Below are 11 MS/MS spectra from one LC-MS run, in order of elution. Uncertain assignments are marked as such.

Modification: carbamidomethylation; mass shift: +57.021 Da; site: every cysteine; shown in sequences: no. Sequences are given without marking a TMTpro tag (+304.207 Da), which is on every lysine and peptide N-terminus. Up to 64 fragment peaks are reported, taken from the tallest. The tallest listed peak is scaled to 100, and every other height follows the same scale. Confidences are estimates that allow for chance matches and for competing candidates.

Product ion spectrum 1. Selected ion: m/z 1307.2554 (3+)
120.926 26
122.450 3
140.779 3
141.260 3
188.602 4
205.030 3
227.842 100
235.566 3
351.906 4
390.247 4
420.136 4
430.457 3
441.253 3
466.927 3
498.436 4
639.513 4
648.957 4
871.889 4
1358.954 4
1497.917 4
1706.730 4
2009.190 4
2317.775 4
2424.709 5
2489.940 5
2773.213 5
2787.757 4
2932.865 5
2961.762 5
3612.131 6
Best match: unidentified
Neutral mass: 3918.744 Da

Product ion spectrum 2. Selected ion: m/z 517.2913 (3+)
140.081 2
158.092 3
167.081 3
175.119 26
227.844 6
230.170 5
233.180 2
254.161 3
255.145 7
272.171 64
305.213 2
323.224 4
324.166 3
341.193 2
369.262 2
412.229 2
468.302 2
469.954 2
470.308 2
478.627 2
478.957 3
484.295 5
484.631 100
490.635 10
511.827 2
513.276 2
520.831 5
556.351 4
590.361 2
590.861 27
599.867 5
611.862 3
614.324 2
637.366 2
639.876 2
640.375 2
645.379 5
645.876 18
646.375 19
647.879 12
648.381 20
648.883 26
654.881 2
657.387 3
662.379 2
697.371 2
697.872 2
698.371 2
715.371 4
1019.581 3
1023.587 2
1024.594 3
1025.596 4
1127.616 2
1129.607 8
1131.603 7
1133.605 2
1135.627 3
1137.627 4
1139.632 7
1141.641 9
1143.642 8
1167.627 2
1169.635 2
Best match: KTTTAS[Phospho]PR, 98%
PTMs: phosphorylation on S6 | Precursor mass error: -0.1 ppm | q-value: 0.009 | Source protein: Microtubule-actin cross-linking factor 1, isoforms 6/7 (MACF1, O94854) | Neutral mass: 1548.852 Da
Marked peaks: y1 = 175.119, y2 = 272.171, b1++ = 369.262, b3++ = 470.308, b4++ = 520.831, b5++ = 556.351, y1-NH3 = 158.092, y2-H2O = 254.161, y2-NH3 = 255.145, y3-H3PO4 = 341.193, y4-H3PO4 = 412.229, y5-H3PO4 = 513.276, y6-H3PO4 = 614.324, y7-H3PO4 = 715.371, b4-H2O++ = 511.827, b6-H3PO4++ = 590.861, prec-H3PO4+++ = 484.631, whole tag = 305.213

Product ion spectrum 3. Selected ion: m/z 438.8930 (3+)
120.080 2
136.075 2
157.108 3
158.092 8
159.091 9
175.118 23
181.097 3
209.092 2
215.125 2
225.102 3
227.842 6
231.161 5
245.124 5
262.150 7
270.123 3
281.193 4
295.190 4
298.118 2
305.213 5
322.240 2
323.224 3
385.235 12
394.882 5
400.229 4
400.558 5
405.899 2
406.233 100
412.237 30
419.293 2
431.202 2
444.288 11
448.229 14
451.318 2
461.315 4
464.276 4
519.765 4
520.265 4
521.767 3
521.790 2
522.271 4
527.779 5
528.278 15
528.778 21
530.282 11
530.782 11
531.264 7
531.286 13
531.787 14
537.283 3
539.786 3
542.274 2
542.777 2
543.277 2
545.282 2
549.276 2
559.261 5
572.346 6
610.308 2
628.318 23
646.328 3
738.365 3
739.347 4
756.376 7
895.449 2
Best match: RQPT[Phospho]WSR, 90%
PTMs: phosphorylation on T4 | Precursor mass error: +0.4 ppm | Neutral mass: 1313.657 Da
Marked peaks: y1 = 175.118, y2 = 262.150, y3 = 448.229, b1 = 461.315, b1++ = 231.161, b2++ = 295.190, y1-H2O = 157.108, y1-NH3 = 158.092, y2-NH3 = 245.124, y3-NH3 = 431.202, y4-H3PO4 = 531.264, y5-H3PO4 = 628.318, y6-H3PO4 = 756.376, b2-NH3 = 572.346, b4-H3PO4++ = 385.235, b6-H3PO4++ = 521.790, prec-H3PO4+++ = 406.233, imm(W) = 159.091, whole tag = 305.213

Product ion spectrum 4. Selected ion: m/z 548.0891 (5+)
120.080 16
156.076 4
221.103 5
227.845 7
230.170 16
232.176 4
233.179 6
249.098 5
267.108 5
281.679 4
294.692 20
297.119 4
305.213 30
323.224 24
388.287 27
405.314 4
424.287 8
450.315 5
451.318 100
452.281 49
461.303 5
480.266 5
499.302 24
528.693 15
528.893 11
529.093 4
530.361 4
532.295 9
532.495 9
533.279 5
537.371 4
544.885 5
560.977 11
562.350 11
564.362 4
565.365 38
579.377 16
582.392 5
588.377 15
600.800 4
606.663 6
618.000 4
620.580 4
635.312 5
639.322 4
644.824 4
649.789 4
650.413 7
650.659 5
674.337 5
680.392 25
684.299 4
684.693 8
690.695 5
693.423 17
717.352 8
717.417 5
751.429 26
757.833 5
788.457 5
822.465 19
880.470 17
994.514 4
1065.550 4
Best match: no confident match
Neutral mass: 2735.409 Da

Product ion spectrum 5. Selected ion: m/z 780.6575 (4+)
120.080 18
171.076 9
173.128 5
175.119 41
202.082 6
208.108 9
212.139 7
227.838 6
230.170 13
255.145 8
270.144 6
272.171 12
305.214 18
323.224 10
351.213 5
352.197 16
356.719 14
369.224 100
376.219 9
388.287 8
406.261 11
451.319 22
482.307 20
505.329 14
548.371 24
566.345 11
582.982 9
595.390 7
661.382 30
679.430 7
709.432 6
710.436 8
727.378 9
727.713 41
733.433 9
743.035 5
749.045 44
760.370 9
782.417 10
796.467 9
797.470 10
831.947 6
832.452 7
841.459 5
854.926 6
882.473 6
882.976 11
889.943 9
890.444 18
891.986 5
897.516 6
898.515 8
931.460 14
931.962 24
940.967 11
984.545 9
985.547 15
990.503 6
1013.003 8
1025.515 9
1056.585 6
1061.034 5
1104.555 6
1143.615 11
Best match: TVSS[Phospho]PPTSPRPGSAATVSASTSNIIPPR, 60% or TVS[Phospho]SPPTSPRPGSAATVSASTSNIIPPR, 15% or TVSSPPTS[Phospho]PRPGSAATVSASTSNIIPPR, 5% or none of these, 20%
Positional isomers that this scan does not fully resolve.
Source protein: Signal recognition particle subunit SRP72 (SRP72, O76094) | Neutral mass: 3118.601 Da
Marked peaks under the best match: y1 = 175.119, y2 = 272.171, y3 = 369.224, y4 = 482.307, y5 = 595.390, y6 = 709.432, y7 = 796.467, y8 = 897.516, y9 = 984.545, b1 = 406.261, b2 = 505.329, y2-NH3 = 255.145, y3-H2O = 351.213, y3-NH3 = 352.197, b4-H3PO4 = 661.382, b16-NH3++ = 931.460, whole tag = 305.214, b16-NH3++ iso1 = 931.962

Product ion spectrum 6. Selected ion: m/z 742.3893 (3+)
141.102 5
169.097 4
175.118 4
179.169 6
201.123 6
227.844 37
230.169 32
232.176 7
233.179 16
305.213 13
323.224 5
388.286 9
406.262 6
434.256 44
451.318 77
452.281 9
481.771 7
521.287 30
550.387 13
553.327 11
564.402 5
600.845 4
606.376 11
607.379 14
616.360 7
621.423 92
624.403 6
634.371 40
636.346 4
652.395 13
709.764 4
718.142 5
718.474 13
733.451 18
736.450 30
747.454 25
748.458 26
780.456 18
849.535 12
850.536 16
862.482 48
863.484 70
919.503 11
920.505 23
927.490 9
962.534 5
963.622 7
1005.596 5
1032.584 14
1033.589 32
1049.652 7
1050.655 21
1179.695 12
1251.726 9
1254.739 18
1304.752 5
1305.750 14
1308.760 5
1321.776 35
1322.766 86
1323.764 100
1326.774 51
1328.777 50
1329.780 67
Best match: FTVQM[Oxidation]PTSQS[Phospho]PAVK, 75% or FTVQM[Oxidation]PTS[Phospho]QSPAVK, 15% or FTVQM[Oxidation]PT[Phospho]SQSPAVK, 10%
Positional isomers that this scan does not fully resolve.
Source protein: Transcription initiation factor TFIID subunit 9 (TAF9, Q16594) | Neutral mass: 2224.146 Da
Marked peaks under the best match: y1 = 451.318, y2 = 550.387, y3 = 621.423, y4 = 718.474, b1 = 452.281, b2 = 553.327, b3 = 652.395, b4 = 780.456, b5 = 927.490, y9-H3PO4++ = 600.845, a3 = 624.403, whole tag = 305.213
Probable co-eluting peptide: ESLIDGIK, 2+, precursor 741.95. Ions: b2 = 521.287, y2 = 564.402, b3 = 634.371, y4 = 736.450, b4 = 747.454, y5 = 849.535, b5 = 862.482, b6 = 919.503, b7 = 1032.584, y7 = 1049.652

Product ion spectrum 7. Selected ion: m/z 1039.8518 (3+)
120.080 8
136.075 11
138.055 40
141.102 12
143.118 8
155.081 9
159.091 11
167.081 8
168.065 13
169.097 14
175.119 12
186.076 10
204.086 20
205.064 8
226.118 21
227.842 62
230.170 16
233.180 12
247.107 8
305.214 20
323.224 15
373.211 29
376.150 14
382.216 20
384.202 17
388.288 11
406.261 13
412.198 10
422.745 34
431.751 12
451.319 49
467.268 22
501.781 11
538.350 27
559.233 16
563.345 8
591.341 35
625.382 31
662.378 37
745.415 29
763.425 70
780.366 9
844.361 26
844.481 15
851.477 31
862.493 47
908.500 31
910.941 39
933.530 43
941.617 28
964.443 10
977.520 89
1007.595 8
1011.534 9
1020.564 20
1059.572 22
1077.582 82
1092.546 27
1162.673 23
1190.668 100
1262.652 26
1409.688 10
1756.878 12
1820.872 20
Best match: not identified
Neutral mass: 3116.534 Da

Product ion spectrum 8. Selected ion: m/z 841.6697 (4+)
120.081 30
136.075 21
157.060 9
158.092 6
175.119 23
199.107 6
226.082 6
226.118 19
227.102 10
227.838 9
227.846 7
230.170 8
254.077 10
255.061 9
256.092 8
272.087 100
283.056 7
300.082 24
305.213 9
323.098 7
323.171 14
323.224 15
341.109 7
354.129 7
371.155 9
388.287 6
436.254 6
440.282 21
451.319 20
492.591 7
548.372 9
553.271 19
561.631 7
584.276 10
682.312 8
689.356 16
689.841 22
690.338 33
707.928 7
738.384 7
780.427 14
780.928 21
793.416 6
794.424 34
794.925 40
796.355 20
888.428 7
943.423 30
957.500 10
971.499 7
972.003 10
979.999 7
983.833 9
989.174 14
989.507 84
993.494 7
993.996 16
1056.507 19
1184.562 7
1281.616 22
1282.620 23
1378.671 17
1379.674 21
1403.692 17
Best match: unassigned
Neutral mass: 3362.650 Da

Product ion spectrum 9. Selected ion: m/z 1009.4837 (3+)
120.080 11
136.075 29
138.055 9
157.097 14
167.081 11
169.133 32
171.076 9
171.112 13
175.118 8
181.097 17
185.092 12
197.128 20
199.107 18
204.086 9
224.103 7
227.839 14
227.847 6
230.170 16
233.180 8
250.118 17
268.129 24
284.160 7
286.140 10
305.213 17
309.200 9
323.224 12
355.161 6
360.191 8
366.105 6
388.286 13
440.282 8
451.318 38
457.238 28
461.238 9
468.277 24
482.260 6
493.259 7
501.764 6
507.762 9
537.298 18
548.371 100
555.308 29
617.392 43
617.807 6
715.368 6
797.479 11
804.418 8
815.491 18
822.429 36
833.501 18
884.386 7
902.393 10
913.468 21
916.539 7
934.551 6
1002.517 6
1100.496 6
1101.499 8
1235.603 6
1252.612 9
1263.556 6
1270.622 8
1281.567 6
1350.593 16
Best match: YSPTS[Phospho]PTYSPTSPVYTPTS[Phospho]PK, 80% or YSPT[Phospho]SPTYSPTSPVYTPTS[Phospho]PK, 10%
Positional isomers that this scan does not fully resolve.
Source protein: DNA-directed RNA polymerase II subunit RPB1 (POLR2A, P24928) | Neutral mass: 3025.429 Da
Marked peaks under the best match: y1 = 451.318, y2 = 548.371, y3 = 715.368, y5 = 913.468, y5++ = 457.238, y6++ = 507.762, b1 = 468.277, b2 = 555.308, b8 = 1281.567, y3-H3PO4 = 617.392, y3-H3PO4++ = 309.200, y5-H3PO4 = 815.491, y6-H3PO4 = 916.539, b2-H2O = 537.298, b5-H3PO4 = 822.429, b5-H2O = 902.393, b7-H2O = 1100.496, b8-H2O = 1263.556, b9-H3PO4 = 1270.622, b9-H2O = 1350.593, a1 = 440.282, int(SP-CO) = 157.097, int(SP-H2O) = 167.081, int(PV-CO) = 169.133, int(PT-CO) = 171.112, int(PT-H2O) = 181.097, int(SP) = 185.092, int(PV) = 197.128, int(PT) = 199.107, int(SPT-H2O) = 268.129, int(SPV) = 284.160, int(SPT) = 286.140, int(PVY) = 360.191, int(PTS[Phospho]) = 366.105, int(PVYT) = 461.238, int(PTSPV) = 482.260, imm(Y) = 136.075, whole tag = 305.213, b7-H2O iso1 = 1101.499

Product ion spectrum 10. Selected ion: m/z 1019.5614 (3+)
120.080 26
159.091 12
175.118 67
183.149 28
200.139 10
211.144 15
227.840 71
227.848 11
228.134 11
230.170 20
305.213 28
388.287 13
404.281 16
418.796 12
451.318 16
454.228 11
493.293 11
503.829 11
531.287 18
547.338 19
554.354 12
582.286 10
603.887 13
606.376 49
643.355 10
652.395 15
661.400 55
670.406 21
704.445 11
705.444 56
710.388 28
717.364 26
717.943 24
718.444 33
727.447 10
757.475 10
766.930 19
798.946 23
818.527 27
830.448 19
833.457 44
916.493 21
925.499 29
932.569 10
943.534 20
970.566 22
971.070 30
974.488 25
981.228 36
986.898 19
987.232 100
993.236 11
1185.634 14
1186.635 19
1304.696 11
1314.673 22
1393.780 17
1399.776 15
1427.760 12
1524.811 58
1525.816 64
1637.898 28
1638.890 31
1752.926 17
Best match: VKTS[Phospho]TVDLPIENQLLWQIDR, 75% or VKT[Phospho]STVDLPIENQLLWQIDR, 20%
Positional isomers that this scan does not fully resolve.
Source protein: Heat shock 70 kDa protein 4 (HSPA4, P34932) | Neutral mass: 3055.662 Da
Marked peaks under the best match: y1 = 175.118, y4 = 531.287, y5 = 717.364, y6 = 830.448, y7 = 943.534, y9 = 1185.634, y10 = 1314.673, y11 = 1427.760, y12 = 1524.811, y13 = 1637.898, y14 = 1752.926, b1 = 404.281, b2++ = 418.796, b7++ = 710.388, b8++ = 766.930, b4-H3PO4++ = 503.829, b5-H3PO4++ = 554.354, b6-H3PO4++ = 603.887, b7-H3PO4++ = 661.400, b8-H3PO4++ = 717.943, prec-H3PO4+++ = 986.898, int(PIEN) = 454.228, int(PIENQ) = 582.286, imm(W) = 159.091, whole tag = 305.213, b8-H3PO4++ iso1 = 718.444, y9 iso1 = 1186.635, y12 iso1 = 1525.816, y13 iso1 = 1638.890

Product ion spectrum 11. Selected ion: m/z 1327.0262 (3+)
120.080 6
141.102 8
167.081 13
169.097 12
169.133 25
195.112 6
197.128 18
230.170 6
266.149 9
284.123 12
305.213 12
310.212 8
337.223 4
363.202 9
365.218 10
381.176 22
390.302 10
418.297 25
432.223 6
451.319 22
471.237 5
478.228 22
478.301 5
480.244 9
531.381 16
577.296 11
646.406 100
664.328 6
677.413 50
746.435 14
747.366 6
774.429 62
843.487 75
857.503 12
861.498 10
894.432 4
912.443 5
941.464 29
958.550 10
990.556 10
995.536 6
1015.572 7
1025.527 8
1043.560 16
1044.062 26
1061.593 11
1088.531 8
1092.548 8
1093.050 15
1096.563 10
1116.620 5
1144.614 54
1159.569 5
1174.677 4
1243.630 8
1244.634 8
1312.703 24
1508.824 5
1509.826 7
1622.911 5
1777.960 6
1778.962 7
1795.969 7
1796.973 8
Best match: ILDPNTGEPAPVLSSPPPADVSTFLAFPS[Phospho]PEK, 99%
PTMs: phosphorylation on S29 | Precursor mass error: +0.1 ppm | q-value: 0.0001 | Source protein: Ran GTPase-activating protein 1 (RANGAP1, P46060) | Neutral mass: 3978.057 Da
Marked peaks: y1 = 451.319, y3 = 677.413, y5 = 941.464, y5++ = 471.237, y6 = 1088.531, y7 = 1159.569, y17++ = 1092.548, b1 = 418.297, b2 = 531.381, b3 = 646.406, b5 = 857.503, b6 = 958.550, b7 = 1015.572, b8 = 1144.614, b10 = 1312.703, b12 = 1508.824, b15 = 1795.969, y4-H3PO4 = 746.435, y5-H3PO4 = 843.487, y6-H3PO4 = 990.556, y7-H3PO4 = 1061.593, y8-H3PO4 = 1174.677, y11-H3PO4 = 1509.826, y17-H3PO4++ = 1043.560, b15-H2O = 1777.960, a1 = 390.302, a8 = 1116.620, int(PA-CO) = 141.102, int(PA) = 169.097, int(PV-CO) = 169.133, int(PP) = 195.112, int(PV) = 197.128, int(PAP) = 266.149, int(GEP) = 284.123, int(PVL) = 310.212, int(PPPA) = 363.202, int(PAPV) = 365.218, int(PPAD) = 381.176, int(PPPAD) = 478.228, int(PAPVL) = 478.301, int(PPADV) = 480.244, int(PPPADV) = 577.296, imm(F) = 120.080, whole tag = 305.213, y17-H3PO4++ iso1 = 1044.062, y17++ iso1 = 1093.050, b15-H2O iso1 = 1778.962, b15 iso1 = 1796.973

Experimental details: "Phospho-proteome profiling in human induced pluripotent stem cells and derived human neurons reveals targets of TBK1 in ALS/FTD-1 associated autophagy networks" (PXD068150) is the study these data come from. This sample is of Homo sapiens origin. Sample conditions: method: TMTpro 18-plex, Orbitrap HCD MS2. enzyme=trypsin. Ions fragmented via HCD.